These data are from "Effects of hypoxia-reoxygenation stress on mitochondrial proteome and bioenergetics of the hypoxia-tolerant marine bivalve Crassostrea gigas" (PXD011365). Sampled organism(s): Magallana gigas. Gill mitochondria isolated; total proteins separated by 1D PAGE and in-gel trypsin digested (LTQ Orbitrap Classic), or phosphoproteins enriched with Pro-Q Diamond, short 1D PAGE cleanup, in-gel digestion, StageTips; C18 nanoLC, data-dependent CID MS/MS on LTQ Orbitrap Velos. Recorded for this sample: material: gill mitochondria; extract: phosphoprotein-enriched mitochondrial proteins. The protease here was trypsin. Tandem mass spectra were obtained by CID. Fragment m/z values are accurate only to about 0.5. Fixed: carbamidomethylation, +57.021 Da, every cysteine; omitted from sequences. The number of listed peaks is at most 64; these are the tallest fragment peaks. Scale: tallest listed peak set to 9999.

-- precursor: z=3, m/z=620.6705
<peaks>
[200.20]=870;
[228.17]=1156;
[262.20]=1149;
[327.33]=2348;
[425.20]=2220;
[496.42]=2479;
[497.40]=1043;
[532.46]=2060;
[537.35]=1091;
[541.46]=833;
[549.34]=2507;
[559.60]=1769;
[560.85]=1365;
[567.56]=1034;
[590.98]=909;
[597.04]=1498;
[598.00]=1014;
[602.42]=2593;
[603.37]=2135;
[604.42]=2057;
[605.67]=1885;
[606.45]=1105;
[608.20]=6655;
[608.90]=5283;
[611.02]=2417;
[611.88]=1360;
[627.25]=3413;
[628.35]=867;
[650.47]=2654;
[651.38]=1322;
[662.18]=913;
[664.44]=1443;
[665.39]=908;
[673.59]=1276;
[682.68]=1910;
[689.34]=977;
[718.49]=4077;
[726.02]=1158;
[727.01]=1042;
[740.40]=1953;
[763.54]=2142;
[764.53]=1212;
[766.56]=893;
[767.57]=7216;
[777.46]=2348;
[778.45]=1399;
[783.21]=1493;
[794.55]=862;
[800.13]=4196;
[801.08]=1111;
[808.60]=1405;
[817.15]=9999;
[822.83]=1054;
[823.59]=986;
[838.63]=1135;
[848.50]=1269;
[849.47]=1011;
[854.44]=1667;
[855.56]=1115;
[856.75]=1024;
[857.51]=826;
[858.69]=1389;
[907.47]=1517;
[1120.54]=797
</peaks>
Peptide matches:
1) NIVPILLDQNIMAYDK - firm, 99%
Molecular formula: C84H138N20O25S; Precursor mass error: +1.8 ppm; Matched intensity: 49%; Backbone bonds with an ion: 11 of 15; Neutral mass: 1858.990 Da
Peak identities:
<peaks>
[200.20]=870 "a(2)";
[228.17]=1156 "b(2)";
[262.20]=1149 "y(2)";
[327.33]=2348 "b(3)";
[425.20]=2220 "y(3)";
[496.42]=2479 "y(4)";
[497.40]=1043 "y(4) isotope";
[532.46]=2060 "unknown";
[537.35]=1091 "b(5)";
[541.46]=833 "unknown";
[549.34]=2507 "y(9)++";
[559.60]=1769 "unknown";
[560.85]=1365 "b(10)++";
[567.56]=1034 "unknown";
[590.98]=909 "unknown";
[597.04]=1498 "unknown";
[598.00]=1014 "unknown";
[602.42]=2593 "unknown";
[603.37]=2135 "unknown";
[604.42]=2057 "unknown";
[605.67]=1885 "unknown";
[606.45]=1105 "unknown";
[608.20]=6655 "unknown";
[608.90]=5283 "unknown";
[611.02]=2417 "unknown";
[611.88]=1360 "unknown";
[627.25]=3413 "y(5)";
[628.35]=867 "y(5) isotope";
[650.47]=2654 "b(6)";
[651.38]=1322 "b(6) isotope";
[662.18]=913 "unknown";
[664.44]=1443 "unknown";
[665.39]=908 "unknown";
[673.59]=1276 "unknown";
[682.68]=1910 "unknown";
[689.34]=977 "unknown";
[718.49]=4077 "b(13)++";
[726.02]=1158 "unknown";
[727.01]=1042 "unknown";
[740.40]=1953 "y(6)";
[763.54]=2142 "b(7)";
[764.53]=1212 "b(7) isotope";
[766.56]=893 "unknown";
[767.57]=7216 "y(13)++";
[777.46]=2348 "unknown";
[778.45]=1399 "unknown";
[783.21]=1493 "unknown";
[794.55]=862 "unknown";
[800.13]=4196 "b(14)++";
[801.08]=1111 "unknown";
[808.60]=1405 "unknown";
[817.15]=9999 "y(14)++";
[822.83]=1054 "unknown";
[823.59]=986 "unknown";
[838.63]=1135 "unknown";
[848.50]=1269 "b(15)-H2O++";
[849.47]=1011 "unknown";
[854.44]=1667 "y(7)";
[855.56]=1115 "y(7) isotope";
[856.75]=1024 "unknown";
[857.51]=826 "unknown";
[858.69]=1389 "unknown";
[907.47]=1517 "unknown";
[1120.54]=797 "b(10)"
</peaks>